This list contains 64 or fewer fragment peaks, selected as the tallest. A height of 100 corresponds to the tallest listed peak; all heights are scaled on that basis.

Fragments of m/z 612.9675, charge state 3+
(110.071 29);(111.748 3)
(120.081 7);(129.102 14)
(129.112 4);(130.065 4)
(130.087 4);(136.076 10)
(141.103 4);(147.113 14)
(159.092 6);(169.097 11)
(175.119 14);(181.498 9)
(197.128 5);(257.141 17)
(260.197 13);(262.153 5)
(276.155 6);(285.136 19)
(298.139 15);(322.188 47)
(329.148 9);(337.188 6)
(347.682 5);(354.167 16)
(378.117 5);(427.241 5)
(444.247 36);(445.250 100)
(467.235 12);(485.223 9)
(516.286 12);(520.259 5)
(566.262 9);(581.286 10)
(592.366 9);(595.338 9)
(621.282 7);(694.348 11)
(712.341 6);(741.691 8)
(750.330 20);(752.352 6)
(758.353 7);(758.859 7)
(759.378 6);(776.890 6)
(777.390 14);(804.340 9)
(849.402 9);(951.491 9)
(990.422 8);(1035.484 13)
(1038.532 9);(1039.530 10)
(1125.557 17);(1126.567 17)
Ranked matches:
1. HFAEQVSSSGLKEDFR [very high, 99%]
Modified residues: none | Molecular formula: C80H121N23O27 | Mass error: +0.2 ppm | Backbone bonds with an ion: 9 of 15 | Protein: Myosin heavy chain, putative (TGME49_208370, S8FC47) | Organism: Toxoplasma gondii | Neutral mass: 1835.881 Da | Order not shown by the fragments: H1-F2, A3-E4, Q5-V6, S9-L11, E13-D14
Fragment ions:
ion	m/z
imm. H	110.07
imm. F	120.08
y1	175.12
a2	257.14
b2	285.14
b5-H2O++	298.14
y2	322.19
internal AEQ	329.15
y5++	347.68
y8-H2O++	467.24
b4	485.22
y4	566.26
y5	694.35
b6	712.34
b14++	758.35
b14++ isotope	758.86
y14++	776.89
y8	951.49
y9	1038.53
y9 isotope	1039.53
y10	1125.56
y10 isotope	1126.57

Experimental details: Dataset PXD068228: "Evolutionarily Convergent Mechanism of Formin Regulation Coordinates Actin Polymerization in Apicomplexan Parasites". The biological source of the sample is Toxoplasma gondii ME49. Sample conditions: strain: ME49; extract: in-gel tryptic digest. Protein cleavage by trypsin. The mass spectrometer used for acquisition was Orbitrap Eclipse.